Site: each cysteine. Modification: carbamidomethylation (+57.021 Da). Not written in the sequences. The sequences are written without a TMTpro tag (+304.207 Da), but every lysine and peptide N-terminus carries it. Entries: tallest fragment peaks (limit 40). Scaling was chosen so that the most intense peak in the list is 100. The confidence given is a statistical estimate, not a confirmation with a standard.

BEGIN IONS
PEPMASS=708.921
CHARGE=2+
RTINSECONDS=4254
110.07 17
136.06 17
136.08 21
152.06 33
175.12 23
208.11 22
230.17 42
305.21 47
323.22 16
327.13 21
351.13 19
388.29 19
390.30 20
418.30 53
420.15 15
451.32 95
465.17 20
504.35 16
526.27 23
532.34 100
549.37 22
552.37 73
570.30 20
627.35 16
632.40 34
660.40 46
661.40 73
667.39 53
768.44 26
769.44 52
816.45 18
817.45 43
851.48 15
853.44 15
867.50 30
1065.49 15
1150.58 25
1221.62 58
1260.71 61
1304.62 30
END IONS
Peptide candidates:
1. EFGTNIK | toss-up
Annotation: 451.32 = y1 | 853.44 = b5 | 305.21 = intact tag

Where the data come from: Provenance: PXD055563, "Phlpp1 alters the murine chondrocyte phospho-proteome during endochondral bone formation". Species of origin: Mus musculus. The sample: material: chondrocytes; extract: phosphopeptide enriched (Fe-NTA); fraction: 07. The enzyme used for digestion was trypsin. Instrument | Orbitrap Fusion Lumos.